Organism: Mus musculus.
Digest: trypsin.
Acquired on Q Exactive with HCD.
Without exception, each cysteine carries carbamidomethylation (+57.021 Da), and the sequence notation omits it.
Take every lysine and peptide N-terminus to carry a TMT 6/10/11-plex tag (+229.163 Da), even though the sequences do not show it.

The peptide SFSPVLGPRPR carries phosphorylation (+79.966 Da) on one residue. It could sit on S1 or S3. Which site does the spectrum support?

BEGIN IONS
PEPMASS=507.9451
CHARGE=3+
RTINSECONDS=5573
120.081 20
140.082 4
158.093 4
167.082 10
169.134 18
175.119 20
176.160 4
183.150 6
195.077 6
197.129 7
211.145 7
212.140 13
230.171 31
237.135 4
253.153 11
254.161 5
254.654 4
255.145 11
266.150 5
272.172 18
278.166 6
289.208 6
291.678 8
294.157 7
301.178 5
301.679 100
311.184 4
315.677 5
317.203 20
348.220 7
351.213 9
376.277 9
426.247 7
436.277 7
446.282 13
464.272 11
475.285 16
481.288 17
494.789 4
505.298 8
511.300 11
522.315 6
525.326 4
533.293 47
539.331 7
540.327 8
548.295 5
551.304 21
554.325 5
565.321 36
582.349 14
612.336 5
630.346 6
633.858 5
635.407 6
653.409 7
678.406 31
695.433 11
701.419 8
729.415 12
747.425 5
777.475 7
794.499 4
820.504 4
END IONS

Assigned site S3: SFS(ph)PVLGPRPR. b1 at 317.203 and b2 at 464.272 can be matched with the modification on S3, but not with it on S1.

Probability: 0.99
Annotated peaks:
120.081 → Imm-F
158.093 → y1-NH3
169.134 → internal PV-CO
175.119 → y1
197.129 → internal PV
230.171 → tag ion
254.161 → y2-H2O
254.654 → y4-NH3++
255.145 → y2-NH3
272.172 → y2
289.208 → a1
291.678 → y5++
311.184 → internal GPR
317.203 → b1
348.220 → y6++
351.213 → internal PRP
436.277 → a2
446.282 → y8++
464.272 → b2
475.285 → parent-H3PO4+++
525.326 → y4
533.293 → b3-H3PO4
554.325 → y10-H3PO4++
565.321 → y5-NH3
582.349 → y5
630.346 → b4-H3PO4
678.406 → y6-NH3
695.433 → y6
729.415 → b5-H3PO4
777.475 → y7-NH3
794.499 → y7